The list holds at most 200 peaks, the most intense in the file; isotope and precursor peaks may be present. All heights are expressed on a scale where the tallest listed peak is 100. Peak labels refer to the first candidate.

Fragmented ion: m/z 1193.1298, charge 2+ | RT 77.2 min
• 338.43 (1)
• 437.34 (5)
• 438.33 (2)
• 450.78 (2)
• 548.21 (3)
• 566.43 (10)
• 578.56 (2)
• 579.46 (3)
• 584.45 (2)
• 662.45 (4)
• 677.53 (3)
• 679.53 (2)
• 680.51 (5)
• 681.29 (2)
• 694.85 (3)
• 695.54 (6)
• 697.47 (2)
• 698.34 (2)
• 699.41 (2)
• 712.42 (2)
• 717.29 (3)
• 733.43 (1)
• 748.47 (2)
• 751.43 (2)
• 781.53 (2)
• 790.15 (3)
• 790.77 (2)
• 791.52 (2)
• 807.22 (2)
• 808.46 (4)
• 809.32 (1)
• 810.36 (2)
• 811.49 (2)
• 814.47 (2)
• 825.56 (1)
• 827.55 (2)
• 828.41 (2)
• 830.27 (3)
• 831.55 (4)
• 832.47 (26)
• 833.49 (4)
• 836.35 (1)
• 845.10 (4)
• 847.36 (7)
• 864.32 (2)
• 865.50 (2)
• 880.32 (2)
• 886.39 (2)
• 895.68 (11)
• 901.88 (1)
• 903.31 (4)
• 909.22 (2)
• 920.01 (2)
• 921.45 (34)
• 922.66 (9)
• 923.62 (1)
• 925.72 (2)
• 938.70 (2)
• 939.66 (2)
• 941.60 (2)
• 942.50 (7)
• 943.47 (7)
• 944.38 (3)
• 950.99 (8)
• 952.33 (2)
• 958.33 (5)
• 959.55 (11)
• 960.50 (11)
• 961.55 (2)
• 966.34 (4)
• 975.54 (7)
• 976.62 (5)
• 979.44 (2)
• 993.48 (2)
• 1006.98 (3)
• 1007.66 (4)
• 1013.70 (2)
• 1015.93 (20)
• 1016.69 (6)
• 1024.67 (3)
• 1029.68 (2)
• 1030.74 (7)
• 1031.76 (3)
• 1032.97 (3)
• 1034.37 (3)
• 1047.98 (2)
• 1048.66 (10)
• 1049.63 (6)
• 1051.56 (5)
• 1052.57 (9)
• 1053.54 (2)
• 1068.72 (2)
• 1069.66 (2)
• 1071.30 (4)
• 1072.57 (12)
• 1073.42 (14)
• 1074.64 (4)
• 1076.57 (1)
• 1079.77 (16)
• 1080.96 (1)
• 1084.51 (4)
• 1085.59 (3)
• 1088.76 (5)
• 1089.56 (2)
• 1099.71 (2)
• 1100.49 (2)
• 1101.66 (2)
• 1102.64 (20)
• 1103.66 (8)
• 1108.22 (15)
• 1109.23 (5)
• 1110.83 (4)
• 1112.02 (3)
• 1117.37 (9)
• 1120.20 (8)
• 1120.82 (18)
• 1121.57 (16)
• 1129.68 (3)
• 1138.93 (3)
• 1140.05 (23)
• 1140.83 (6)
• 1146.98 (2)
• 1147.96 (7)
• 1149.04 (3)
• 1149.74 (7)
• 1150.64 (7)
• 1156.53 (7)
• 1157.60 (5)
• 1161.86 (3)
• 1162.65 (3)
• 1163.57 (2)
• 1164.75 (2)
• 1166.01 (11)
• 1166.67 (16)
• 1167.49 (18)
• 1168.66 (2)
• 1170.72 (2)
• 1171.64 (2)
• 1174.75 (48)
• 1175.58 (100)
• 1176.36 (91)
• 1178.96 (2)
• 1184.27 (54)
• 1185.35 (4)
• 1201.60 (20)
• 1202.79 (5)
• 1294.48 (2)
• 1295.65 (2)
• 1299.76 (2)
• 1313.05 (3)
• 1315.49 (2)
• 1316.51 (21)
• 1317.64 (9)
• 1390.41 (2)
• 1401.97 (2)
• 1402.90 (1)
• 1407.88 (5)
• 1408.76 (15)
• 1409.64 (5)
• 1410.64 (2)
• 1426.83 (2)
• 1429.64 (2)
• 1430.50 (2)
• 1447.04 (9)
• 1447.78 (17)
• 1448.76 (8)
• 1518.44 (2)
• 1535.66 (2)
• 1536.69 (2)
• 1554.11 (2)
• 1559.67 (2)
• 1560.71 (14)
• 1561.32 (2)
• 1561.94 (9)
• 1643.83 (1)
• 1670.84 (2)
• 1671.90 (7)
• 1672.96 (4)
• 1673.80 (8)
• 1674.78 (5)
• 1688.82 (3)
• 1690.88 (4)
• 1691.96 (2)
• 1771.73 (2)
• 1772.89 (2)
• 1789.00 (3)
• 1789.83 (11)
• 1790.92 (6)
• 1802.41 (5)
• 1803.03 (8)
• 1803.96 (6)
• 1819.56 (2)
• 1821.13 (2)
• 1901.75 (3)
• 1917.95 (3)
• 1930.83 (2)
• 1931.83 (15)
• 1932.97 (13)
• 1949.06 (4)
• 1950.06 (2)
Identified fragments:
437.34 y4
566.43 y5 +E
832.47 y7 +HE
1073.42 y9 +LQ
1201.60 y10 +Q
1316.51 y11 +D
1447.78 y12 +M
1560.71 y13 +L
1688.82 y14 +Q
1789.83 y15 +T
895.68 y15^2
1917.95 y16 +Q
959.55 y16^2
1072.57 y18^2 +LL
1069.66 b9
1690.88 b14
1949.06 b16 +EE
548.21 y5-H2O
942.50 y8-H2O
1429.64 y12-H2O
808.46 b7-NH3
921.45 b8-NH3
1051.56 b9-H2O
1052.57 b9-NH3
1166.67 b10-H2O
1167.49 b10-NH3
1408.76 b12-NH3
1536.69 b13-NH3
1673.80 b14-NH3
1931.83 b16-NH3
1184.27 precursor-H2O^2
438.33 y4 iso1
809.32 b7-NH3 iso1
833.49 y7 iso1
1053.54 b9-NH3 iso1
1168.66 b10-NH3 iso1
1202.79 y10 iso1
1317.64 y11 iso1
1409.64 b12-NH3 iso1
1430.50 y12-H2O iso1
1448.76 y12 iso1
1674.78 b14-NH3 iso1
1691.96 b14 iso1
1790.92 y15 iso1
1932.97 b16-NH3 iso1
1950.06 b16 iso1
Candidates:
1. QLLLQTQLMDQLQHEEVQGK[+6.0201] (99%)
Modifications: a heavy SILAC label on K20; Molecular formula: C96[13C]6H171N29O34S; Calculated mass: 2384.2465 Da; Error: -0.6 ppm; Share of listed intensity explained: 34%; Bond coverage: 13 of 19; Precursor neutral mass: 2384.245 Da

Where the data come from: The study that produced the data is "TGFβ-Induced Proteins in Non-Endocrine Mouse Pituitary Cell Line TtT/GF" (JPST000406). Sample species: Mus musculus. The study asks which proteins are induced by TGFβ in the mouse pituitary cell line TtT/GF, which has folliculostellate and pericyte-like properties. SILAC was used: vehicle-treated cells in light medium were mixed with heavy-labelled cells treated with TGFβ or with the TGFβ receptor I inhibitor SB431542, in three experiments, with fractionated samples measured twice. Digestion protease: trypsin. MS instrument: LTQ Orbitrap. Fragments were measured at unit resolution, so match them within 0.5 m/z.